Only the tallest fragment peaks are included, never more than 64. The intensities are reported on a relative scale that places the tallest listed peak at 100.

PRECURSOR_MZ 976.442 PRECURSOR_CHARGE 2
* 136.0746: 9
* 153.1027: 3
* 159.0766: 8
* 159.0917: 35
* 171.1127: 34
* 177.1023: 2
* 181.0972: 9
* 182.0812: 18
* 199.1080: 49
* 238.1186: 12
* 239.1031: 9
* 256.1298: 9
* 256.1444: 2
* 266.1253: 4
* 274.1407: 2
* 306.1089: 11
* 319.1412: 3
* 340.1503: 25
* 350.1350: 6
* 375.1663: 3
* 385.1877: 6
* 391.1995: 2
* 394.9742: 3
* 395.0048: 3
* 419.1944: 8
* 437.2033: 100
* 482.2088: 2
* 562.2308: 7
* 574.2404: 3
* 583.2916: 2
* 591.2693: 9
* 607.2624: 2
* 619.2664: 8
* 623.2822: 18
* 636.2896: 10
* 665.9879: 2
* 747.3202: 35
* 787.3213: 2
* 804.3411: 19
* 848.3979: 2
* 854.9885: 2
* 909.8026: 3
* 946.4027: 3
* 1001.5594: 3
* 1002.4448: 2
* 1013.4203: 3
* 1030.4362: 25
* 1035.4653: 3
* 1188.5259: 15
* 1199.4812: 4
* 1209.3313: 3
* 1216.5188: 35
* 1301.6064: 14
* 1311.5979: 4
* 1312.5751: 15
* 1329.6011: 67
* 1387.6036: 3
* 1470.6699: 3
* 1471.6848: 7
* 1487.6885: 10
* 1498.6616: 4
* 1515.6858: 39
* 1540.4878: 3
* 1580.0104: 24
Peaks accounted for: 182.0812 is y1, 239.1031 is y2, 340.1503 is y3, 437.2033 is y4, 623.2822 is y5, 1470.6699 is y12, 319.1412 is b3, 482.2088 is b4, 619.2664 is b5, 747.3202 is b6, 804.3411 is b7, 1030.4362 is b9, 1216.5188 is b10, 1329.6011 is b11, 1515.6858 is b12, 419.1944 is y4-H2O, 787.3213 is b7-NH3, 1013.4203 is b9-NH3, 1199.4812 is b10-NH3, 1311.5979 is b11-H2O, 1312.5751 is b11-NH3, 1498.6616 is b12-NH3, 848.3979 is b14-H2O 2+, 177.1023 is a2, 591.2693 is a5, 1002.4448 is a9, 1188.5259 is a10, 1301.6064 is a11, 1487.6885 is a12, 159.0766 is TG internal, 171.1127 is PT-CO internal, 181.0972 is PT-H2O internal, 199.1080 is PT internal, 238.1186 is PTG-H2O internal, 256.1298 is PTG internal, 266.1253 is HQ internal, 385.1877 is WPT internal, 136.0746 is imm(Y), 159.0917 is imm(W)
Ranking:
- GFNYHQGPEWLWPTGY [0.99]
Molecular formula: C95H118N22O24
Intensity explained: 86%
Bond coverage: 12 of 15
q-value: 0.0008
Protein match: Glycogen debranching enzyme (A0A3Q0KC14)
Protein's organism: Schistosoma mansoni
Specificity: one end was not made by the enzyme
Residues the ladder does not order: G1-N3, P8-E9

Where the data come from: Derived from Schistosoma mansoni. Conditions of this sample: material: esophageal fragment; time: adult, 45 days after mouse infection. Digestion enzyme: trypsin.